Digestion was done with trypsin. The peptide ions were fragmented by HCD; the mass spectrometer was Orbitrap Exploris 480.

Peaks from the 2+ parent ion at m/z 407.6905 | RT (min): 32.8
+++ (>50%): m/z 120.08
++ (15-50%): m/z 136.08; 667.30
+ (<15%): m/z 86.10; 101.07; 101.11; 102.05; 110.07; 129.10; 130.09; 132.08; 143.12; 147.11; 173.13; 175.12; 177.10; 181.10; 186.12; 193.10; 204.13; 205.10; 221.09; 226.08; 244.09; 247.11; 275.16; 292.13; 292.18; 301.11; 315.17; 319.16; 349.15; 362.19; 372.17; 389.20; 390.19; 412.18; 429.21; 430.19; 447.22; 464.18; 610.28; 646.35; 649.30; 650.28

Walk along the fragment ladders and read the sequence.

Taking the precursor at m/z 407.6905 with its charge of 2+, we get a neutral mass of 813.366 Da.

Start at 19.018 (water plus a proton) and follow the y series from the C-terminus:
y1 147.11: +128.09 = K
y2 204.13: +57.02 = G
y3 319.16: +115.03 = D
y4 447.22: +128.06 = Q
y5 610.28: +163.06 = Y
y6 667.30: +57.02 = G
Between the last y ion and the whole peptide (MH+): 147.07 = F

The spectrum matches FGYQDGK, whose calculated mass is 813.366 Da.

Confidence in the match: 0.99
Peak annotations: 120.08 imm. F; 667.30 y6; 136.08 imm. Y; 204.13 y2; 319.16 y3; 129.10 y1-H2O; 430.19 y4-NH3; 610.28 y5; 177.10 a2; 101.07 imm. Q; 447.22 y4; 205.10 b2; 147.11 y1; 429.21 y4-H2O; 193.10 int GY-CO; 244.09 int QD; 130.09 y1-NH3; 221.09 int GY; 186.12 y2-H2O; 292.13 int YQ; 464.18 int GYQD; 650.28 y6-NH3; 101.11 imm. K; 349.15 int GYQ; 649.30 y6-H2O; 301.11 int QDG